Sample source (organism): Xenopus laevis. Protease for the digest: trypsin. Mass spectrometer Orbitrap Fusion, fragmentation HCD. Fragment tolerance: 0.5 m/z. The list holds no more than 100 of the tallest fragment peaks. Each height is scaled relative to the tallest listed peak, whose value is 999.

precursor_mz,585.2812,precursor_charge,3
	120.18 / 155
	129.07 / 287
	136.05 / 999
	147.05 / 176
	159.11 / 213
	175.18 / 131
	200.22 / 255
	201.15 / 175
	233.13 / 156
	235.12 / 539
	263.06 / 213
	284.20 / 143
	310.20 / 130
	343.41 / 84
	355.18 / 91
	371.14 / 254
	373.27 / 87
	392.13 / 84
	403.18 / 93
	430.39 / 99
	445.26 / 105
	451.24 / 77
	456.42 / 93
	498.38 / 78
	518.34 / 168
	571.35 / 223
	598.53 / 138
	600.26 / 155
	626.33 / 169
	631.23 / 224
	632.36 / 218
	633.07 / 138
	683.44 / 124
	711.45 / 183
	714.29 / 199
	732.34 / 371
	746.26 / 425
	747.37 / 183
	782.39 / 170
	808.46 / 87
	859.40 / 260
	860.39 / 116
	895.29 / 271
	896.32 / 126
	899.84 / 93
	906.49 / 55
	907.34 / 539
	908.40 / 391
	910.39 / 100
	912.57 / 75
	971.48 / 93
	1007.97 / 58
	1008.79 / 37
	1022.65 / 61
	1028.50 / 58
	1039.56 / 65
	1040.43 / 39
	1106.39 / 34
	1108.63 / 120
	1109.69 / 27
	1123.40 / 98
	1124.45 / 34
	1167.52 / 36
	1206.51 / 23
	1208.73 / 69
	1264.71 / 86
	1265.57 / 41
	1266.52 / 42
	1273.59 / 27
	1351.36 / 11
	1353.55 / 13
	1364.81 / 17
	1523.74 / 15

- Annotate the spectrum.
  immonium Y (136.05), y6+ (746.26), b6+ (732.34), y1-H2O+ (129.07), b7+ (895.29), y7+ (859.40), y3+ (371.14), b5+ or y5+ (631.23), b6-H2O+ (714.29), y6+ isotope (747.37), y1+ (147.05), y4+ (518.34), y2+ (284.20), b7+ isotope (896.32), b11-H2O++ (683.44), y7+ isotope (860.39), y7++ (430.39), b9+ (1123.40), y8+ (1022.65), b9-NH3+ (1106.39), b9+ isotope (1124.45)

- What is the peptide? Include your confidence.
  KEEEDTYLDLFSHK
Match probability: 99%

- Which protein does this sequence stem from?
  KH domain-containing, RNA-binding, signal transduction-associated protein 1 (XELAEV_18015216mg, A0A974HVR4), residues 44 to 57 (shared; other genes: 1).

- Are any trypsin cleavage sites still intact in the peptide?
  The missed-cleavage count is 1, with no cut after K1.

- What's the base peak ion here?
  The identity of the m/z 136.05 peak is immonium Y: the immonium ion of tyrosine.